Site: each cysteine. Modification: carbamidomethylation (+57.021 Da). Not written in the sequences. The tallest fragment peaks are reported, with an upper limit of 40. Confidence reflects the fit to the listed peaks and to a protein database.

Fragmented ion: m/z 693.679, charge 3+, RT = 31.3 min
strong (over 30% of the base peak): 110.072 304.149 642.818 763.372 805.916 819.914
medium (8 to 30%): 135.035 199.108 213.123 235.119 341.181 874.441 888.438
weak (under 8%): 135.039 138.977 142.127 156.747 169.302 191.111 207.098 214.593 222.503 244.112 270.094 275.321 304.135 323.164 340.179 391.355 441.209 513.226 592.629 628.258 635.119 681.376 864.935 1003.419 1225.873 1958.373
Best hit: NRTRVAPEASSDSPGLHPTS
Estimated probability: 90%
Explained intensity: 61%
Organism: Mus musculus
Observed mass: 2078.015 Da
Order not fixed by the main ion series: N1-D12, S13-G15, T19-S20
Annotated peaks:
y2 +TS 207.098
y3 +P 304.149
y4 +H 441.209
b12++ 642.818
b15++ +SPG 763.372
b16++ +L 819.914
b17++ +H 888.438
b6-NH3 681.376
internal-PT 199.108
internal-HP 235.119
imm H 110.072

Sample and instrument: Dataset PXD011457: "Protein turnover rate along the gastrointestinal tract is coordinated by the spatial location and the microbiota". Derived from Mus musculus. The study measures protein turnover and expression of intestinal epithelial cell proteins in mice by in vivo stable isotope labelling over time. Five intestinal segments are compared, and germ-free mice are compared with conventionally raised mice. Conditions of this sample: fraction: SAX fraction pH 11. The peptides result from digestion with trypsin. MS2 fragmentation method: HCD.